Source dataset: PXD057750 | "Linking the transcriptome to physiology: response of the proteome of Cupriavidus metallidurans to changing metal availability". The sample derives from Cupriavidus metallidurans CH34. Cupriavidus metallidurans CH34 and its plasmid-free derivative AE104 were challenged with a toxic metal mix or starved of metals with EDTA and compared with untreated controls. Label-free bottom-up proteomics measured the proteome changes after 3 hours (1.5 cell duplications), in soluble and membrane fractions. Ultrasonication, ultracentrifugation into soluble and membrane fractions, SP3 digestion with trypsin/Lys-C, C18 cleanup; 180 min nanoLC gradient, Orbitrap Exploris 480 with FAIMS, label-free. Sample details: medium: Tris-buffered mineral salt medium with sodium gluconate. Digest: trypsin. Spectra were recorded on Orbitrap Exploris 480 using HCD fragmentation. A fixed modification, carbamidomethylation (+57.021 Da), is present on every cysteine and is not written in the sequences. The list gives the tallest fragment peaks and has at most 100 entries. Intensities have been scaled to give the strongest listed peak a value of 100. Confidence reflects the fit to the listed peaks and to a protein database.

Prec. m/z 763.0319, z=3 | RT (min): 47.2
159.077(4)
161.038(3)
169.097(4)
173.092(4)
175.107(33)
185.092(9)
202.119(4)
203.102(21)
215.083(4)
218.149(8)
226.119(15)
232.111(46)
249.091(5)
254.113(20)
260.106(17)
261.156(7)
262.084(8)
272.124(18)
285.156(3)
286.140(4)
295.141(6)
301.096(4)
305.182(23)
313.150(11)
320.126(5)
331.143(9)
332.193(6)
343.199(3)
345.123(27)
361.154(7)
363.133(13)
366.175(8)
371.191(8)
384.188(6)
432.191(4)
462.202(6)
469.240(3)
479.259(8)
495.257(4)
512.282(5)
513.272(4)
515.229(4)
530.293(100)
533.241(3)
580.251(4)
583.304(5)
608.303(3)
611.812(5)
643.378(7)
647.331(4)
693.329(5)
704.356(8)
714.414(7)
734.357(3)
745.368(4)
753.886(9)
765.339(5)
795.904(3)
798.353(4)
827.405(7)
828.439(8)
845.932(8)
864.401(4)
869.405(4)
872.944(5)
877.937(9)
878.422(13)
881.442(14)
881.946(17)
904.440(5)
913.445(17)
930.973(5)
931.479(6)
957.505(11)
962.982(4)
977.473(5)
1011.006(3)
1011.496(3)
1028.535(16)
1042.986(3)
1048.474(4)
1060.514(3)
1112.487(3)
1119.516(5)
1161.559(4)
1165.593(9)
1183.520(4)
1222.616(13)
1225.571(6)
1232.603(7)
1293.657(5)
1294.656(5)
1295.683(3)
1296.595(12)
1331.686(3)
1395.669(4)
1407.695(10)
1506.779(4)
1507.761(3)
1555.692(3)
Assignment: TTCVATM[Oxidation]VNAGHAENALPQSAK, probability 0.99
Modified residues: oxidation on M7
Monoisotopic mass: 2286.0733 Da
Explained intensity: 72%
Cleavages seen: 17 of 21
Source protein: Peptidase M20 dimerisation domain-containing protein (Rmet_3665, Q1LH39)
Neutral mass: 2286.074 Da
Annotation: 218.149 y2; 305.182 y3; 530.293 y5; 643.378 y6; 714.414 y7; 957.505 y9; 479.259 y9 2+; 1028.535 y10; 1165.593 y11; 583.304 y11 2+; 1222.616 y12; 611.812 y12 2+; 1293.657 y13; 647.331 y13 2+; 1407.695 y14; 704.356 y14 2+; 1506.779 y15; 753.886 y15 2+; 827.405 y16 2+; 877.937 y17 2+; 913.445 y18 2+; 962.982 y19 2+; 1042.986 y20 2+; 203.102 b2; 363.133 b3; 462.202 b4; 533.241 b5; 512.282 y5-H2O; 513.272 y5-NH3; 745.368 y15-NH3 2+; 845.932 y17-CH4SO 2+; 869.405 y17-NH3 2+; 881.442 y18-CH4SO 2+; 904.440 y18-H2O 2+; 185.092 b2-H2O; 345.123 b3-H2O; 515.229 b5-H2O; 175.107 a2; 159.077 internal-SA; 173.092 internal-AT; 226.119 internal-PQ; 232.111 internal-CV-CO; 249.091 internal-TM[Oxidation]; 260.106 internal-CV; 262.084 internal-TC; 285.156 internal-VNA; 295.141 internal-PQS-H2O; 313.150 internal-PQS; 320.126 internal-ATM[Oxidation]; 331.143 internal-CVA; 361.154 internal-TCV; 384.188 internal-PQSA; 432.191 internal-TCVA; 881.946 y18-CH4SO 2+ 13C; 1294.656 y13 13C